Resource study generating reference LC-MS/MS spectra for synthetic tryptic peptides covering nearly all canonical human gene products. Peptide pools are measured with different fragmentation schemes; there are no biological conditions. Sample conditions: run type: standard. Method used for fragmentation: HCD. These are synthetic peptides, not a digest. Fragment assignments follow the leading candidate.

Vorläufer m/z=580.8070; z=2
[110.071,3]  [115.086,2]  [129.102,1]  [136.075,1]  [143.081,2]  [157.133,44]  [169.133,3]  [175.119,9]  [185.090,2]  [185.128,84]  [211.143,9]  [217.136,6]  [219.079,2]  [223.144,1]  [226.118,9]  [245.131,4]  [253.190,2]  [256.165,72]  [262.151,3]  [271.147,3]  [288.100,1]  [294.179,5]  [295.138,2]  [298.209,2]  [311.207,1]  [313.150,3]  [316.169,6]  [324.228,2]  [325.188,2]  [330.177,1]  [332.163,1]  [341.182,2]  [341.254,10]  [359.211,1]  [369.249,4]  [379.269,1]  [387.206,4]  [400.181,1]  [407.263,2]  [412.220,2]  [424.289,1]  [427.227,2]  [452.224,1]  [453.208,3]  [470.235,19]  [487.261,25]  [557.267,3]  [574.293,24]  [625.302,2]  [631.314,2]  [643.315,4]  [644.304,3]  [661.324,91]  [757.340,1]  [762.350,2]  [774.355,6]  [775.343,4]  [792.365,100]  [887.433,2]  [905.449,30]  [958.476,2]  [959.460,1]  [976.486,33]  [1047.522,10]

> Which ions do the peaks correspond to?
115.086 int AA-CO; 143.081 int AA; 157.133 a2; 175.119 y1; 185.090 int SP; 185.128 b2; 217.136 int LM-CO; 219.079 int MS; 226.118 int PQ; 245.131 int LM; 256.165 b3; 262.151 y2; 295.138 int SPQ-H2O; 313.150 int SPQ; 316.169 int ALM; 332.163 int LMS; 341.254 a4; 369.249 b4; 387.206 int AALM; 400.181 int SSPQ; 470.235 y4-NH3; 487.261 y4; 557.267 y5-NH3; 574.293 y5; 643.315 y6-H2O; 644.304 y6-NH3; 661.324 y6; 774.355 y7-H2O; 775.343 y7-NH3; 792.365 y7; 887.433 y8-H2O; 905.449 y8; 958.476 y9-H2O; 959.460 y9-NH3; 976.486 y9; 1047.522 y10

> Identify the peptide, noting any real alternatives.
LAALMSSPQSR
Chance of being right: 99%